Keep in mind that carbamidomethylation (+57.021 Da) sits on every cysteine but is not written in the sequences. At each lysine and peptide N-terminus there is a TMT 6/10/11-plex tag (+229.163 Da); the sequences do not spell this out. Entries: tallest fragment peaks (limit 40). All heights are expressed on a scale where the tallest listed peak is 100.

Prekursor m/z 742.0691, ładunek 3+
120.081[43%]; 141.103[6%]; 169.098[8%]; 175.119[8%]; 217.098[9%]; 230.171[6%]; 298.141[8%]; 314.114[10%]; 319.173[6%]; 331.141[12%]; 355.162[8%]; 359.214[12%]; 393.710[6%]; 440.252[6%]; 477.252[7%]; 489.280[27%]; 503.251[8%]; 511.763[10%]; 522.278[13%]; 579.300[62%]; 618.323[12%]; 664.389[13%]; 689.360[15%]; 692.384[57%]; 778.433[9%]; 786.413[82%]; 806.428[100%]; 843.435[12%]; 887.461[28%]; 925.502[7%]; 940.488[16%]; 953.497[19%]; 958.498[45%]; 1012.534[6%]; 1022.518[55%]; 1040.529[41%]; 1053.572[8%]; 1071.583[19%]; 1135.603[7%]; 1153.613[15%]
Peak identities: 120.081 Imm-F; 141.103 internal PA-CO; 169.098 internal PA; 175.119 y1+; 230.171 intact tag; 298.141 internal PAE; 319.173 y3+; 355.162 internal PAEG; 359.214 b1+; 393.710 y8++; 489.280 y5+; 522.278 b2+; 579.300 b3+; 618.323 y6+; 664.389 a4+; 689.360 y7+; 692.384 b4+; 778.433 a5+; 786.413 y8+; 806.428 b5+; 887.461 y9+; 925.502 a6+; 940.488 y10-H2O+; 953.497 b6+; 958.498 y10+; 1012.534 a7+; 1022.518 b7-H2O+; 1040.529 b7+; 1053.572 y11-H2O+; 1071.583 y11+; 1135.603 b8-H2O+; 1153.613 b8+
Sequence: EYGLNFSLLATPAEGLSGR (very strong)
PTMs: only the fixed ones
Elemental formula: C97[13C]4H159N24[15N]O31
Theoretical neutral mass: 2223.1738 Da
Backbone bonds with an ion: 16 of 18
From protein: Anaerobic ribonucleoside-triphosphate reductase (Dhaf_0351, B8G1P5)
Taxon: Desulfitobacterium hafniense
Measured neutral mass: 2223.185 Da
Order not shown by the fragments: G15-L16, S17-G18

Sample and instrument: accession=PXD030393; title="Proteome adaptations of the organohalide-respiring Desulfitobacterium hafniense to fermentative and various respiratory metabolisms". Sample from Desulfitobacterium hafniense DCB-2. Conditions of this sample: strain: DCB-2; material: cells; extract: OFF-Gel peptide fraction; fraction: 02. The protein sample was treated with trypsin for digestion. Instrument used: Orbitrap Fusion Lumos. Fragmentation used: HCD.